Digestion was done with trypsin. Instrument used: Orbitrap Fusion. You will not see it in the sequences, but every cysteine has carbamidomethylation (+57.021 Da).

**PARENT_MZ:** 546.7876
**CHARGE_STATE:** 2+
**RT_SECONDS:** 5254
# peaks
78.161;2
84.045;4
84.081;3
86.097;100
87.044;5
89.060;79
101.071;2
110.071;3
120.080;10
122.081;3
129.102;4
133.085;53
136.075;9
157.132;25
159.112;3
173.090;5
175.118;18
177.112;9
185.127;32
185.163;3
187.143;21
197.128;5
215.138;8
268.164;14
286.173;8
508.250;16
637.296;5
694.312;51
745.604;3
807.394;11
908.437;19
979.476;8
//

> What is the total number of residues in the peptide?
It has 10 residues.

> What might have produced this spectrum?
IATLGEGFER
Est. probability: 99%

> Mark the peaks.
imm. E-H2O at 84.05, imm. L/I at 86.10, imm. F at 120.08, a2 at 157.13, int(AT) at 173.09, y1 at 175.12, b2 at 185.13, int(TL-CO) at 187.14, int(TL-H2O) at 197.13, int(TL) at 215.14, b3-H2O at 268.16, b3 at 286.17, y4 at 508.25, y5 at 637.30, y6 at 694.31, y7 at 807.39, y8 at 908.44, y9 at 979.48